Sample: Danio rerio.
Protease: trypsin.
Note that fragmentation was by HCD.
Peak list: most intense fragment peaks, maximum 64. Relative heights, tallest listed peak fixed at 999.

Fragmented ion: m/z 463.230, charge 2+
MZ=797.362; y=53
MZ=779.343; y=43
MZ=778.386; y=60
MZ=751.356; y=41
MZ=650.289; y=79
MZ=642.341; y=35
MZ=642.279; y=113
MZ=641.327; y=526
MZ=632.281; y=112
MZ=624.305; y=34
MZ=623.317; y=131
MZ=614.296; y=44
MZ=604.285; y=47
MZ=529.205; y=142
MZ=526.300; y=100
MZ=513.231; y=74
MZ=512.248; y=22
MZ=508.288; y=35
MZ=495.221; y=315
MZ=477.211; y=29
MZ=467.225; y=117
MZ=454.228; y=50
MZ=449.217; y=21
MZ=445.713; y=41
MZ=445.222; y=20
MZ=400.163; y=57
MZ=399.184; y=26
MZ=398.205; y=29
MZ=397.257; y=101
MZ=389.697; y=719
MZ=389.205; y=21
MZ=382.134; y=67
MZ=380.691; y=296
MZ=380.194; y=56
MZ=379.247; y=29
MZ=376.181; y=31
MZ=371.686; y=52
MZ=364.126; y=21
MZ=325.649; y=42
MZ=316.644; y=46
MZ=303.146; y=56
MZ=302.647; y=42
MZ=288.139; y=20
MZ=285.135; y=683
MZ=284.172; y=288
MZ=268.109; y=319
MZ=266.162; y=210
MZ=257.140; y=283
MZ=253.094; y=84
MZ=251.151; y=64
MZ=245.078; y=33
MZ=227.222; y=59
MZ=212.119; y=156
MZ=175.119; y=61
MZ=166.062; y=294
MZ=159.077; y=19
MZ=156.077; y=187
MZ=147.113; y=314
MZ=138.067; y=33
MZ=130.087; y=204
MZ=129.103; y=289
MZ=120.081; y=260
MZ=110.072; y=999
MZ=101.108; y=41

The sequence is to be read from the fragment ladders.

Precursor at m/z 463.230 and 2+, hence neutral mass 924.445 Da.

y series, C-terminal residue first, counted from water plus a proton (19.018):
y1 147.113: +128.095 = K
y2 284.172: +137.059 = H
y3 397.257: +113.085 = L/I
y4 526.300: +129.043 = E
y5 641.327: +115.027 = tentatively D
y6 778.386: +137.059 = H
Delta (MH+ - last y): 147.07 = F

From a start of one proton (1.007), the b ions read from the N-terminal end:
b2 285.135: +284.128 = perhaps F + H (order unknown)
b3 400.163: +115.028 = tentatively D
b4 529.205: +129.042 = E
b6 779.343: +250.138 = perhaps H + L/I (order unknown)
MH+ less water exceeds the last b ion by 128.10, corresponding to K

These steps get as far as FH{115.028}ELHK, leaving the gaps open. Read L as L or I.

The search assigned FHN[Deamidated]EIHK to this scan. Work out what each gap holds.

Gap 115.028 -> N[Deamidated] (115.027)
Peptide mass: 924.445 Da (calculated).

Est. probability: 0.99
Peak identities:
147.11  y1
284.17  y2
397.26  y3
526.30  y4
641.33  y5
778.39  y6
389.70  y6++
285.14  b2
400.16  b3
529.21  b4
779.34  b6
129.10  y1-H2O
130.09  y1-NH3
266.16  y2-H2O
379.25  y3-H2O
508.29  y4-H2O
623.32  y5-H2O
624.31  y5-NH3
380.69  y6-H2O++
257.14  a2
751.36  a6
454.23  prec-H2O++
245.08  N[Deamidated]E internal
251.15  IH internal
253.09  HN[Deamidated] internal
364.13  HN[Deamidated]E-H2O internal
380.19  EIH internal
382.13  HN[Deamidated]E internal
495.22  HN[Deamidated]EI internal
101.11  immonium K
110.07  immonium H
120.08  immonium F